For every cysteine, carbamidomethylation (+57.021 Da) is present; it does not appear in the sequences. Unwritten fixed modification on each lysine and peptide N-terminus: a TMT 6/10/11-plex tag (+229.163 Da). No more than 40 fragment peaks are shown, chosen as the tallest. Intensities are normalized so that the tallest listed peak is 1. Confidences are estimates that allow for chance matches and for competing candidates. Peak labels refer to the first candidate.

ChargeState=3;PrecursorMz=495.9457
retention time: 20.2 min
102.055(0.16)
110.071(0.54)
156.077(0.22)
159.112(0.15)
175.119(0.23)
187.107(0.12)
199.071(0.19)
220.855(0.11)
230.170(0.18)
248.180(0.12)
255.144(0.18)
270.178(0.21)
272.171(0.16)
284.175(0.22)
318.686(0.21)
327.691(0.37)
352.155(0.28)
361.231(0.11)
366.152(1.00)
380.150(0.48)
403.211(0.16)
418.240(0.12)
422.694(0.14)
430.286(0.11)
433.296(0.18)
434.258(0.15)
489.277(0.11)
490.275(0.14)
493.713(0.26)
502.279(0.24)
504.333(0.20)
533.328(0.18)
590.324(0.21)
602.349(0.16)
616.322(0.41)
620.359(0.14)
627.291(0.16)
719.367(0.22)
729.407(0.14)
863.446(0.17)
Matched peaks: 175.119 y1 +R; 418.240 y4 +SVG; 489.277 y5 +A; 590.324 y6 +T; 719.367 y7 +E; 430.286 b2 +LS; 284.175 b3^2 +H; 327.691 b4^2 +S; 318.686 b4-H2O^2; 102.055 immonium E; 110.071 immonium H; 230.170 tag ion
What it could be:
- LSHSLETASVGR | very high
Theoretical neutral mass: 1484.8150 Da; Error: +0.2 ppm; Matched intensity: 30%; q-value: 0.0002; Source protein: Deoxyguanosinetriphosphate triphosphohydrolase (E8L03_12505, A0ABX6NGE6); Species: Oceanidesulfovibrio marinus; Observed mass: 1484.815 Da

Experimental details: Species of origin: Oceanidesulfovibrio marinus. Experimental condition: run type: fraction series; strain: CS1; material: cells. The protease here was trypsin. Acquisition: HCD on Q Exactive Plus.